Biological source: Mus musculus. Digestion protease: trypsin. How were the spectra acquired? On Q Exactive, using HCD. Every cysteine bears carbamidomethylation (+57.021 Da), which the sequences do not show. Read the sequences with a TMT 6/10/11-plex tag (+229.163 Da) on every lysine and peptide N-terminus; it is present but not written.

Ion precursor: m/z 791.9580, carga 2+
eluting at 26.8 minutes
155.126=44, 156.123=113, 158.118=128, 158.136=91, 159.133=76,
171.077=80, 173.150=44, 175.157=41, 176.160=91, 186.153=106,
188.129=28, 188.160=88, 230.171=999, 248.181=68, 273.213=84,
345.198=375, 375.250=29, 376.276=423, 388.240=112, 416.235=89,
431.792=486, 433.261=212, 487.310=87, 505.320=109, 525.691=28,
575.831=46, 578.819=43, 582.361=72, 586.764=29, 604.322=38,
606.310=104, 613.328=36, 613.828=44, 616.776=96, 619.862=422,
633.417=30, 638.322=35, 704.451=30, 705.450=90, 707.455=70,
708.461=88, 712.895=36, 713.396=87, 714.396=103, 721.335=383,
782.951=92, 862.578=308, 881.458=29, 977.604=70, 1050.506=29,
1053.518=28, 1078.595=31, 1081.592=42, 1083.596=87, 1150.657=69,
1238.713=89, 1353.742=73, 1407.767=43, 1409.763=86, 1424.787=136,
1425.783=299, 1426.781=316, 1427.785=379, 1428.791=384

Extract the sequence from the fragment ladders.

The precursor has m/z 791.9580 and charge 2+, which gives a neutral mass of 1581.901 Da.

From a start of water plus a proton (19.018), the y ions read from the C-terminal end:
y1 376.276: +357.258 = K(+229.16)
y2 505.320: +129.044 = E
y3 862.578: +357.258 = K(+229.16)
y4 977.604: +115.026 = D
y6 1238.713: +261.109 = tentatively F + N, order unknown
Gap between the last y ion and the whole peptide (MH+): 344.20 = D with the terminal +229.16

b fragments, read from the N-terminus, starting with one proton (1.007):
b1 345.198: +344.191 = D with the terminal +229.16
b2 416.235: +71.037 = A
b3 606.310: +190.075 = W(+3.99)
b4 721.335: +115.025 = D
b5 1078.595: +357.260 = K(+229.16)
From the final b ion to the full peptide (MH+, water subtracted): 486.30 = tentatively E + K(+229.16), order unknown

The matched peptide reads DAW(+3.99)DKEK and has a calculated mass of 1581.897 Da.

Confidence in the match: 0.90
Annotation: 230.171 (tag ion), 345.198 (b1), 376.276 (y1), 388.240 (a2), 416.235 (b2), 487.310 (y2-H2O), 505.320 (y2), 575.831 (y5-NH3++), 604.322 (b6++), 606.310 (b3), 619.862 (y6++), 721.335 (b4), 782.951 (precursor-H2O++), 862.578 (y3), 977.604 (y4), 1078.595 (b5), 1150.657 (y5-NH3), 1238.713 (y6)